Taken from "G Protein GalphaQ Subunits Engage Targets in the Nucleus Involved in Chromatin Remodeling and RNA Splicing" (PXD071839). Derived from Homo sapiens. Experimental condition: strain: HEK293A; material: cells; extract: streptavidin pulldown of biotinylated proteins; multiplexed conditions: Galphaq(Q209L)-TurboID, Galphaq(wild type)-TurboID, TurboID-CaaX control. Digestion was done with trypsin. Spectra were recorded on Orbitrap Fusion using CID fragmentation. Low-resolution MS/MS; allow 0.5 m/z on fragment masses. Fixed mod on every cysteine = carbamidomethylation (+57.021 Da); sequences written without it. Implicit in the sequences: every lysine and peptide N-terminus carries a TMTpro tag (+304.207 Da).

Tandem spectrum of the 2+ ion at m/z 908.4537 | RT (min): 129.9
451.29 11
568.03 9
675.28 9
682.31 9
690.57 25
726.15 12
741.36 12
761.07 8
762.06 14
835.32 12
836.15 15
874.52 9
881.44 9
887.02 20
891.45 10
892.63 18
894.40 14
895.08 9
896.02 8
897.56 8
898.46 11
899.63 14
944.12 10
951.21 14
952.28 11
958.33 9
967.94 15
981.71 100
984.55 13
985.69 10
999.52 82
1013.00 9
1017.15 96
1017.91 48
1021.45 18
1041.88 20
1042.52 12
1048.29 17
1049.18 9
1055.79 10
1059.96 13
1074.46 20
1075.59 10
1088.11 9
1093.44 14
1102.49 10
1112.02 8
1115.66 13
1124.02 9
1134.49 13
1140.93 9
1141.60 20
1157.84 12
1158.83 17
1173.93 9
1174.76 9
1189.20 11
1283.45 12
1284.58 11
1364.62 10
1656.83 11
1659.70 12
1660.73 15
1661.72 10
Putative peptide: FTEIWCPQSTSR
Confidence in the match: 0.90
PTMs: only the fixed ones
Monoisotopic mass: 1814.8946 Da
Error: -1.0 ppm
Explained intensity: 20%
Cleavages seen: 5 of 11
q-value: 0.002
Protein match: Midasin (MDN1, Q9NU22)
Position in protein: 1540-1551
Precursor neutral mass: 1814.893 Da
Order not fixed by the main ion series: T2-E3, P7-R12
Peaks accounted for:
451.29 11 none
568.03 9 y9^2
675.28 9 y6
682.31 9 b3
690.57 25 none
726.15 12 none
741.36 12 none
761.07 8 none
762.06 14 none
835.32 12 y7
836.15 15 none
874.52 9 none
881.44 9 none
887.02 20 none
891.45 10 none
892.63 18 none
894.40 14 none
895.08 9 none
896.02 8 none
897.56 8 none
898.46 11 none
899.63 14 precursor-H2O^2
944.12 10 none
951.21 14 none
952.28 11 none
958.33 9 none
967.94 15 none
981.71 100 b5
984.55 13 none
985.69 10 none
999.52 82 none
1013.00 9 none
1017.15 96 none
1017.91 48 none
1021.45 18 y8
1041.88 20 none
1042.52 12 none
1048.29 17 none
1049.18 9 none
1055.79 10 none
1059.96 13 none
1074.46 20 none
1075.59 10 none
1088.11 9 none
1093.44 14 none
1102.49 10 none
1112.02 8 none
1115.66 13 none
1124.02 9 none
1134.49 13 y9
1140.93 9 none
1141.60 20 b6
1157.84 12 none
1158.83 17 none
1173.93 9 none
1174.76 9 none
1189.20 11 none
1283.45 12 none
1284.58 11 none
1364.62 10 y11
1656.83 11 none
1659.70 12 none
1660.73 15 none
1661.72 10 none